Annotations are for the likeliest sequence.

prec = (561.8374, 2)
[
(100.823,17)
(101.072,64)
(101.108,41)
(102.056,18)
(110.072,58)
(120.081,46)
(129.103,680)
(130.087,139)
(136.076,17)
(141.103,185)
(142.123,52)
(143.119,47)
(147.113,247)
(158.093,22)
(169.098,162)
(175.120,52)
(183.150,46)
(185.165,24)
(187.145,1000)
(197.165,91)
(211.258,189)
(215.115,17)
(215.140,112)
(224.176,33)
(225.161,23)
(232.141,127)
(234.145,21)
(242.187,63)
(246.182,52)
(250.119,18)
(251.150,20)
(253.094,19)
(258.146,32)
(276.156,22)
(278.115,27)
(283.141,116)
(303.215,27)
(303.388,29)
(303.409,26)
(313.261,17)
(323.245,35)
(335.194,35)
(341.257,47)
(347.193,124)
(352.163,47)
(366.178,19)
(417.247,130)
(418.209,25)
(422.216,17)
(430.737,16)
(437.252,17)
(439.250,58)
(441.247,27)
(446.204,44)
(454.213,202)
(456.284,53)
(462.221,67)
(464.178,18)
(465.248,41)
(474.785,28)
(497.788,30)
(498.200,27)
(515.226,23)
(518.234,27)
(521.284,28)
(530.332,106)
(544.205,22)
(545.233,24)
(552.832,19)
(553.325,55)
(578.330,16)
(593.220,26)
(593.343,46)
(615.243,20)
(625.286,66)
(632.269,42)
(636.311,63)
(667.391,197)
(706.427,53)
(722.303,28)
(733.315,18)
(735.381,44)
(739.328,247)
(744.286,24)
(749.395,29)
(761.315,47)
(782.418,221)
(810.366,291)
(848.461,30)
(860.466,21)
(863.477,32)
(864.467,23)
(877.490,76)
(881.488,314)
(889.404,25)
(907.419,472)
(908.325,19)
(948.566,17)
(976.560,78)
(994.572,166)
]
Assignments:
147.11: y1
246.18: y2
417.25: y4
530.33: y5
667.39: y6
782.42: y7
881.49: y8
441.25: y8²⁺
994.57: y9
497.79: y9²⁺
242.19: b2
341.26: b3
456.28: b4
593.34: b5
706.43: b6
877.49: b8
439.25: b8²⁺
976.56: b9
129.10: y1-H2O
130.09: y1-NH3
863.48: y8-H2O
864.47: y8-NH3
224.18: b2-H2O
225.16: b2-NH3
323.25: b3-H2O
860.47: b8-NH3
430.74: b8-NH3²⁺
101.11: a1
313.26: a3
948.57: a9
552.83: p-H2O²⁺
553.33: p-NH3²⁺
352.16: int(VDH)
366.18: int(DHI)
422.22: int(HIGN)
465.25: int(LVDH)
110.07: H immonium
Likeliest peptide: KLVDHIGNVK
Confidence in the match: near certain, 99%
Competing matches: none
Molecular formula: C50H87N15O14
Error: +4.1 ppm
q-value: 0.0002
Organism: Drosophila melanogaster
Further peaks fit a co-eluting peptide: TIPANYDAEK (2+), giving b2 215.14, y2 276.16, y3 347.19, y4 462.22, y5 625.29, y6 739.33, y7 810.37, y8 907.42

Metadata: The sample under study is from Drosophila melanogaster. Digestion of the proteins employed trypsin. Ion dissociation was performed by HCD.